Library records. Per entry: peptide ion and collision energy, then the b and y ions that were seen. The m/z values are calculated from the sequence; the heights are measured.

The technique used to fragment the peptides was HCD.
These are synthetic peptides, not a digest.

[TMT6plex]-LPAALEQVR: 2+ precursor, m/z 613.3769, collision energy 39
175.119 22 y1
274.187 2 y2
343.254 60 b1
402.246 13 y3
440.307 2 b2
442.253 2 y8++
511.344 4 b3
531.289 2 y4
582.381 19 b4
644.373 3 y5
695.465 12 b5
715.410 6 y6
786.447 7 y7
824.508 13 b6
883.500 100 y8
952.567 6 b7
1051.635 3 b8

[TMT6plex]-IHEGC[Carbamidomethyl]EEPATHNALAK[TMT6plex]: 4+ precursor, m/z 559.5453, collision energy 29
240.660 8 b2++
305.182 16 b3++
333.692 17 b4++
343.254 6 b1
376.276 26 y1
384.563 7 y9+++
413.708 19 b5++
441.772 12 y6++
447.313 78 y2
478.229 32 b6++
480.313 31 b2
492.295 5 y7++
497.568 21 b11+++
523.935 3 y12+++
527.814 2 y8++
535.582 73 b12+++
542.750 69 b7++
559.261 100 b13+++
560.397 53 y3
576.340 74 y9++
591.277 13 b8++
596.956 7 b14+++
609.356 7 b3
620.635 3 b15+++
626.795 14 b9++
631.434 37 y4
640.862 9 y10++
666.377 5 b4
677.319 15 b10++
705.383 17 y11++
745.477 28 y5
745.848 5 b11++
785.398 8 y12++
813.909 12 y13++
826.408 2 b5
838.388 7 b13++
878.430 1 y14++
882.536 1 y6
955.451 3 b6
1084.493 7 b7

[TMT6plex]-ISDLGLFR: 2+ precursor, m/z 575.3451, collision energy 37
175.119 50 y1
322.187 5 y2
343.254 18 b1
430.286 6 b2
435.271 2 y3
492.293 5 y4
545.313 81 b3
605.377 100 y5
658.397 10 b4
715.419 64 b5
720.404 4 y6
807.436 28 y7
828.503 40 b6
975.571 15 b7

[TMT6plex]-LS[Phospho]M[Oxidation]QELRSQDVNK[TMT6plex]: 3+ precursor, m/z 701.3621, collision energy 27
343.254 10 b1
376.276 7 y1
416.740 1 y5++
490.319 12 y2
510.253 8 b2
538.307 9 y7++
589.387 40 y3
592.291 9 b7++
594.849 100 y8++
635.807 3 b8++
659.370 11 y9++
704.414 8 y4
723.399 10 y10++
757.350 26 b10++
796.917 18 y11++
880.416 2 y12++
914.389 10 b5
919.505 4 y6

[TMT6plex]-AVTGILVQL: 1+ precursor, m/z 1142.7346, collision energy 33
260.160 2 y2
301.207 23 b1
359.229 1 y3
400.276 32 b2
501.323 24 b3
558.345 54 b4
671.429 93 b5
784.513 100 b6
883.581 60 b7
1011.640 21 b8

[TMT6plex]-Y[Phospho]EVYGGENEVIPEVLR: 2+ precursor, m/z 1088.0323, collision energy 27
175.119 24 y1
288.203 10 y2
387.271 16 y3
473.200 10 b1
602.242 16 b2
613.367 100 y5
701.311 24 b3
726.451 23 y6
825.519 10 y7
864.374 22 b4
921.396 6 b5
954.562 4 y8
978.417 4 b6
1068.605 13 y9
1107.460 12 b7
1197.647 2 y10
1221.503 4 b8
1254.669 4 y11
1311.690 12 y12
1350.545 7 b9
1449.614 14 b10
1474.754 11 y13
1562.698 37 b11
1573.822 5 y14
1702.865 3 y15
1788.793 2 b13

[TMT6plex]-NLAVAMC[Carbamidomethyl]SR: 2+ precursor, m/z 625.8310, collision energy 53
175.119 42 y1
262.151 15 y2
344.213 100 b1
422.182 6 y3
457.297 71 b2
528.334 92 b3
553.222 4 y4
624.259 4 y5
627.403 34 b4
698.440 12 b5
723.328 2 y6
794.365 3 y7
907.449 2 y8

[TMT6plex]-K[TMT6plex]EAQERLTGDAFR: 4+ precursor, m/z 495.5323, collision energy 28
175.119 18 y1
294.218 7 b1++
358.739 11 b2++
393.224 36 y3
400.908 18 b6+++
458.287 11 b4++
468.257 11 y8++
522.808 14 b5++
529.635 100 b10+++
553.314 21 b11+++
565.273 7 y5
602.337 21 b12+++
632.326 7 y11++
666.321 7 y6
779.405 4 y7
829.467 7 b11++

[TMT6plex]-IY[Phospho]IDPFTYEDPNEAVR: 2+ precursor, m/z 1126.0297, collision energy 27
175.119 8 y1
274.187 2 y2
343.254 8 b1
345.224 5 y3
474.267 1 y4
586.284 5 b2
685.363 100 y6
699.368 6 b3
800.390 8 y7
814.395 90 b4
929.432 3 y8
1058.516 3 b6
1092.496 4 y9
1193.543 4 y10
1437.664 52 y12
1451.670 5 b9
1552.691 3 y13
1566.697 39 b10
1665.776 1 y14
1906.835 1 b13
1908.805 2 y15

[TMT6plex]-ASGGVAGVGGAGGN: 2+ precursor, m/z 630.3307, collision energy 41
133.061 30 y1
190.082 9 y2
247.104 12 y3
301.207 11 b1
318.141 3 y4
375.162 2 y5
388.239 7 b2
432.184 4 y6
445.261 4 b3
502.282 30 b4
601.351 47 b5
672.388 34 b6
729.409 100 b7
828.478 12 b8
885.499 7 b9
942.521 8 b10
1013.558 1 b11